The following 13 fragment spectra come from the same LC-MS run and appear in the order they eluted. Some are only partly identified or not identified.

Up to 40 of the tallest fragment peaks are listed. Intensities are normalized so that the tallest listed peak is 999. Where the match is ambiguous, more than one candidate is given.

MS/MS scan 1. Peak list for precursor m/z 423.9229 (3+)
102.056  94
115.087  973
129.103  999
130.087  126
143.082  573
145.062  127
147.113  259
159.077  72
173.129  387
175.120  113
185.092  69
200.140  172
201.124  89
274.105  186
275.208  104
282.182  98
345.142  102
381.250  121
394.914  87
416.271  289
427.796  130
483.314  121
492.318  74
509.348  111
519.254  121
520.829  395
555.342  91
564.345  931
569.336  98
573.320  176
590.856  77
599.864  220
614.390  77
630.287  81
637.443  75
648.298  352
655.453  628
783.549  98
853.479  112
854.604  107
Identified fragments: 102.06 is imm. E, 115.09 is a2, 129.10 is y1-H2O, 130.09 is y1-NH3, 143.08 is b2, 145.06 is int SG, 147.11 is y1, 159.08 is int AS, 200.14 is int AK, 274.11 is int SGE, 275.21 is y2, 282.18 is int PK(+56.03), 345.14 is int ASGE, 381.25 is int PK(+56.03)V, 427.80 is y7++, 483.31 is y8-H2O++, 492.32 is y8++, 509.35 is int KPK(+56.03)V, 520.83 is y9++, 555.34 is y10-H2O++, 564.35 is y10++, 590.86 is y11-H2O++, 599.86 is y11++, 655.45 is y5, 783.55 is y6
Assignment: AASGEAKPK(+56.03)VKK
Confidence in the match: 75%
Other contenders: AASGEAKPKVK(+56.03)K [10%]

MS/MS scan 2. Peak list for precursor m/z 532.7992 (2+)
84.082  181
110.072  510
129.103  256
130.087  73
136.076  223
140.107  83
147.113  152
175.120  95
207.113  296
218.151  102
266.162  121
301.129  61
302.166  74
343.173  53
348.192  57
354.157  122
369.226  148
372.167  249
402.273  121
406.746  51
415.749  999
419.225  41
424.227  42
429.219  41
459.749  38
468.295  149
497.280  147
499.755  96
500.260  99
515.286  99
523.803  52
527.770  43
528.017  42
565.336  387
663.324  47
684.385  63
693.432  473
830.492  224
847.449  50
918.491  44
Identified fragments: 84.08 is imm. K-NH3, 110.07 is imm. H, 129.10 is y1-H2O, 130.09 is y1-NH3, 136.08 is imm. Y, 147.11 is y1, 207.11 is a2, 218.15 is y2, 266.16 is int HK, 301.13 is int YH, 348.19 is int YK(+56.03), 354.16 is b3-H2O, 372.17 is b3, 402.27 is y3, 415.75 is y6++, 424.23 is b6++, 459.75 is b7++, 497.28 is y7++, 500.26 is b4, 565.34 is y4, 663.32 is b5, 693.43 is y5, 830.49 is y6, 847.45 is b6, 918.49 is b7
Assignment: AYHKYK(+56.03)AK
Confidence in the match: 90%
Other contenders: n/a

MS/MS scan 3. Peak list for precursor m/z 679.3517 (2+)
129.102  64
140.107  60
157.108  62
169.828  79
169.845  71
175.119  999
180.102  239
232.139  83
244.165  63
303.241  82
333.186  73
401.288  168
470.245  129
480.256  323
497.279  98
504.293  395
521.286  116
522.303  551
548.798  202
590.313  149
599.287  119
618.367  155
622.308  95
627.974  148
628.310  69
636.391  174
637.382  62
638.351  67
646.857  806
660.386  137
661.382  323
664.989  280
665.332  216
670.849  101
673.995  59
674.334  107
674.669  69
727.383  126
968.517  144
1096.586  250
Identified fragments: 157.11 is y1-H2O, 175.12 is y1, 232.14 is y2, 333.19 is y3, 470.25 is y4, 548.80 is y10++, 590.31 is y11-CH4SO++, 599.29 is y5, 622.31 is y11++, 646.86 is precursor-CH4SO++, 727.38 is y6, 968.52 is y8, 1096.59 is y10
Assignment: LM(+15.99)GAGK(+56.03)KEHTGR as its M+1 isotope
Confidence in the match: 40%
Other contenders: n/a

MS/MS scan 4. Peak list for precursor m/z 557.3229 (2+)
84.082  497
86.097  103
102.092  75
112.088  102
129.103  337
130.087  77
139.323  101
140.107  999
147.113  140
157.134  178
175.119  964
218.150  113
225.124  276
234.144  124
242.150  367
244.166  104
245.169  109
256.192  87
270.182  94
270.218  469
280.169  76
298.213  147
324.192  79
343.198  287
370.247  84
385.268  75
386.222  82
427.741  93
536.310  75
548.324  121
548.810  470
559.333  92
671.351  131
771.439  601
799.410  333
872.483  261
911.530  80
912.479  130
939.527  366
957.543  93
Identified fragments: 86.10 is imm. L/I, 112.09 is imm. R-NH3, 157.13 is a1, 175.12 is y1, 270.22 is a2, 280.17 is y4++, 298.21 is b2, 548.81 is precursor-NH3++, 559.33 is y4, 671.35 is y5-NH3, 799.41 is y6-NH3, 911.53 is a7, 939.53 is b7
Assignment: K(+56.03)LQERVER
Confidence in the match: 40%
Other contenders: n/a

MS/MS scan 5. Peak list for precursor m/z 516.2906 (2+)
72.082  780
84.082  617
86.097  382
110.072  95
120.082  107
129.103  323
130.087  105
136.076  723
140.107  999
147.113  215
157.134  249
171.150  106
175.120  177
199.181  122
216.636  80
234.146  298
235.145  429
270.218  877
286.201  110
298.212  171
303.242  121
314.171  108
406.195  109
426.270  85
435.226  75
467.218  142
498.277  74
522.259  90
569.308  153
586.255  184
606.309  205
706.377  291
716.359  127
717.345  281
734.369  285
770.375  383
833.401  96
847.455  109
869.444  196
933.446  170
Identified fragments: 84.08 is imm. K-NH3, 86.10 is imm. L/I, 129.10 is y1-H2O, 130.09 is y1-NH3, 147.11 is y1, 157.13 is a1, 234.15 is y2, 270.22 is a2, 298.21 is b2, 406.20 is y4, 426.27 is b3, 606.31 is y6, 716.36 is y7-H2O, 717.35 is y7-NH3, 734.37 is y7, 847.46 is y8
Assignment: K(+56.03)IQSLGDSK
Confidence in the match: 90%
Other contenders: n/a

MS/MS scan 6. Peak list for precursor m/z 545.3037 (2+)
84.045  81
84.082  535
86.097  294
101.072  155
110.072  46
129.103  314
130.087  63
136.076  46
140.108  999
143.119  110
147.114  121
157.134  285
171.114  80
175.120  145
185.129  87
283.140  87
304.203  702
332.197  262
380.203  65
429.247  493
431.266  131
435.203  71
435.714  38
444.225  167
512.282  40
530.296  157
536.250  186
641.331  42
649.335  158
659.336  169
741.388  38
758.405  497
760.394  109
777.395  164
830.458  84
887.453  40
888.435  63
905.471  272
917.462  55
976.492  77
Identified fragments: 84.05 is imm. E-H2O, 84.08 is imm. K-NH3, 101.07 is imm. Q, 129.10 is y1-H2O, 130.09 is y1-NH3, 147.11 is y1, 157.13 is a1, 283.14 is int PGQ, 304.20 is a2, 332.20 is b2, 429.25 is y4, 431.27 is b3, 512.28 is y5-H2O, 530.30 is y5, 641.33 is y6-H2O, 659.34 is y6, 741.39 is b6-NH3, 758.41 is b6, 887.45 is y8-H2O, 888.44 is y8-NH3, 905.47 is y8
Assignment: K(+56.03)FVETPGQK
Confidence in the match: 85%
Other contenders: (+56.03)-KFVETPGQK [5%]

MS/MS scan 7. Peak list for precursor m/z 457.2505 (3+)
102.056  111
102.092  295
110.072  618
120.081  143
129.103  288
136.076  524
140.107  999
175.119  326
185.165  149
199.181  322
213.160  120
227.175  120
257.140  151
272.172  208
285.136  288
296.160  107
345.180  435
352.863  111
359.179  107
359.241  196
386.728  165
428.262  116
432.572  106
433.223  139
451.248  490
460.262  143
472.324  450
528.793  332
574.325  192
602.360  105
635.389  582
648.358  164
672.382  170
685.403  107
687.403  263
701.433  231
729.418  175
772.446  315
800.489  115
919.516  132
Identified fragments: 102.06 is a1, 110.07 is imm. H, 120.08 is imm. F, 136.08 is imm. Y, 175.12 is y1, 257.14 is int HF-CO, 285.14 is int HF, 296.16 is b2-H2O, 352.86 is y7+++, 359.18 is b5-H2O++, 359.24 is y2, 386.73 is y5++, 433.22 is b3-H2O, 451.25 is precursor-H2O+++, 460.26 is y6++, 472.32 is y3, 528.79 is y7++, 635.39 is y4, 772.45 is y5, 919.52 is y6
Assignment: EK(+56.03)HFHYLK(+56.03)R
Confidence in the match: 90%
Other contenders: n/a

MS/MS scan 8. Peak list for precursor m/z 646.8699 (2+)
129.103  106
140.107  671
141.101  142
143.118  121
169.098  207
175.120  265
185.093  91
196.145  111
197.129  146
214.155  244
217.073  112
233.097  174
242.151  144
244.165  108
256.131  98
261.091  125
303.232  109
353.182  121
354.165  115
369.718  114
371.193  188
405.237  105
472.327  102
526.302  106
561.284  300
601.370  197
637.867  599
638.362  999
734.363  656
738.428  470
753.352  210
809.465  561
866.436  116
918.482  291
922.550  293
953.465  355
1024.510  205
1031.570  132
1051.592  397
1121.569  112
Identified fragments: 175.12 is y1, 214.16 is a2, 242.15 is b2, 353.18 is b3-H2O, 354.17 is b3-NH3, 369.72 is y5++, 371.19 is b3, 405.24 is y6++, 472.33 is y3, 526.30 is y8++, 601.37 is y4, 637.87 is precursor-H2O++, 638.36 is precursor-NH3++, 738.43 is y5, 809.47 is y6, 922.55 is y7, 1051.59 is y8
Assignment: QLEIAHEK(+56.03)LR
Confidence in the match: 90%
Other contenders: n/a

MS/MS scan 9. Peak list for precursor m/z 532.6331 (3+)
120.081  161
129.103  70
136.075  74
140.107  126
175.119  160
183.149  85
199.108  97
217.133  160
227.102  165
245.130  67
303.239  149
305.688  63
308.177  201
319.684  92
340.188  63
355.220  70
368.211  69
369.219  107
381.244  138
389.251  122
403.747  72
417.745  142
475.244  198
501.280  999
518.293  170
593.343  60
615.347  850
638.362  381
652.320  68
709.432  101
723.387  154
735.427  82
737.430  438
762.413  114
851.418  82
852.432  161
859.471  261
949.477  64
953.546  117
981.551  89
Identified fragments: 120.08 is imm. F, 175.12 is y1, 199.11 is int PE-CO, 217.13 is int PF-CO, 227.10 is int PE, 245.13 is int PF, 308.18 is y5++, 319.68 is b5++, 340.19 is int PEI, 369.22 is b6++, 389.25 is y3, 417.75 is b7++, 518.29 is y4, 615.35 is y5, 638.36 is b5, 709.43 is a6, 737.43 is b6, 762.41 is y6, 859.47 is y7, 981.55 is b8
Assignment: AK(+56.03)RPEVPFPEITR
Confidence in the match: 85%
Other contenders: n/a

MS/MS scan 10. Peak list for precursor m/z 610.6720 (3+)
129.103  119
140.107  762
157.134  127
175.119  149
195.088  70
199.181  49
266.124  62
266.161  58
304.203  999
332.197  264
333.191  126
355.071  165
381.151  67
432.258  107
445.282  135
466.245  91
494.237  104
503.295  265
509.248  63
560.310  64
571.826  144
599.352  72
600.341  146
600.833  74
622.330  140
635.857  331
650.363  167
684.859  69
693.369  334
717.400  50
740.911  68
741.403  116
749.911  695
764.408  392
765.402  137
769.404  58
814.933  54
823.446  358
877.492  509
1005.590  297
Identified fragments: 157.13 is a1, 175.12 is y1, 195.09 is int GH, 266.12 is int AGH, 266.16 is int HK, 304.20 is a2, 332.20 is b2, 333.19 is y3, 381.15 is int DAGH, 432.26 is y4, 445.28 is b3, 503.30 is y5, 560.31 is b4, 571.83 is y10++, 600.34 is y11++, 635.86 is y12++, 650.36 is y6, 684.86 is y13-NH3++, 693.37 is y13++, 741.40 is y14-NH3++, 749.91 is y14++, 764.41 is y7, 814.93 is y15-NH3++, 823.45 is y15++, 877.49 is y8, 1005.59 is y9
Assignment: K(+56.03)FLDAGHKLNFAVASR
Confidence in the match: 85%
Other contenders: n/a

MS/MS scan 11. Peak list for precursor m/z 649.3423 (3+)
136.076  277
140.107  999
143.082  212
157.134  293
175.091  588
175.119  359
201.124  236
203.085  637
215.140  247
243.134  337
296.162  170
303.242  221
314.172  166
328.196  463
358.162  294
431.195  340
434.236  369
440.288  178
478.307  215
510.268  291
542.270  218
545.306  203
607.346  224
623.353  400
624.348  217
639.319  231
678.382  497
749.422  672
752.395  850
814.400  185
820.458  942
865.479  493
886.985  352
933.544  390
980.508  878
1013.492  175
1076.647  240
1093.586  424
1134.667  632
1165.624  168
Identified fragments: 215.14 is a2, 243.13 is b2, 358.16 is b3, 478.31 is y3, 607.35 is y4, 678.38 is y5, 749.42 is y6, 814.40 is b7, 820.46 is y7, 933.54 is y8, 1013.49 is b9
Assignment: IEDLSQQAQLAAAEK(+56.03)FK
Confidence in the match: 85%
Other contenders: IEDLSQQAQLAAAEKFK(+56.03) [5%]

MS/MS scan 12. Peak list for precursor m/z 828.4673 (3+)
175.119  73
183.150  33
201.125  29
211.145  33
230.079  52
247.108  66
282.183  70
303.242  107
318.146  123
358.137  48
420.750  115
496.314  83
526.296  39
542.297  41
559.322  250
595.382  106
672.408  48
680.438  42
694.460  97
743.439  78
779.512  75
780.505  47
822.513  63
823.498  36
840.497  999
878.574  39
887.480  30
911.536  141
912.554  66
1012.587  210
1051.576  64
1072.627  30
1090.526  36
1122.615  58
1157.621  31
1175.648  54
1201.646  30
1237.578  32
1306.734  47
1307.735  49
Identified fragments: 175.12 is y1, 183.15 is int LP-CO, 201.13 is int SI, 211.15 is int LP, 230.08 is int ND, 282.18 is b3, 358.14 is int QND, 420.75 is y8++, 496.31 is b5, 542.30 is y5-NH3, 559.32 is y5, 595.38 is int PLTK(+56.03)V, 672.41 is y6, 680.44 is b6, 743.44 is y7, 779.51 is b7, 840.50 is y8, 878.57 is b8, 911.54 is y9, 1012.59 is y10, 1175.65 is y11, 1306.73 is b12, 1307.74 is b12 M+1
Assignment: ALPLTK(+56.03)VVQNDAYTAPALPSSIR as its M+2 isotope
Confidence in the match: 90%
Other contenders: n/a

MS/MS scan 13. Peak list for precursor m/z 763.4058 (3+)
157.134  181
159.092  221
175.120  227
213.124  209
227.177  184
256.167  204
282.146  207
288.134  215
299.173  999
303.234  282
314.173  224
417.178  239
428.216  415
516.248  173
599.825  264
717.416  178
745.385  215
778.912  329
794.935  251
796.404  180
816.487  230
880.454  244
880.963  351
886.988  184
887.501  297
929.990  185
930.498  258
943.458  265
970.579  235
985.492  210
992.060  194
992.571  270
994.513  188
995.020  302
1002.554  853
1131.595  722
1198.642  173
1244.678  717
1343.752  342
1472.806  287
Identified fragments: 159.09 is imm. W, 282.15 is b2-NH3, 288.13 is int TW, 299.17 is b2, 314.17 is int K(+56.03)E, 417.18 is int TWE, 428.22 is b3, 516.25 is int EVTW, 717.42 is y6, 796.40 is b6-H2O, 816.49 is y7, 880.45 is y15++, 880.96 is y15++ M+1, 929.99 is y16++, 930.50 is y16++ M+1, 943.46 is b7, 994.51 is y17++, 995.02 is y17++ M+1, 1002.55 is y9, 1131.60 is y10, 1244.68 is y11, 1343.75 is y12, 1472.81 is y13
Assignment: NK(+56.03)EVTWEVLEGEVEKEALK as its M+2 isotope
Confidence in the match: 90%
Other contenders: n/a

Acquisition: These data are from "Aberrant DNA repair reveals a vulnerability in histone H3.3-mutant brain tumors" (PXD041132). Sample organism: Homo sapiens. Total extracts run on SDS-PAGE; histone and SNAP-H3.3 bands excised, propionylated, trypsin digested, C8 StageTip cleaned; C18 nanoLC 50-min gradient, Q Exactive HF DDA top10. Sample details: strain: U2OS; material: cells (histone gel bands from total extract). The enzyme used for digestion was trypsin. How were the spectra acquired? On Q Exactive HF, using HCD.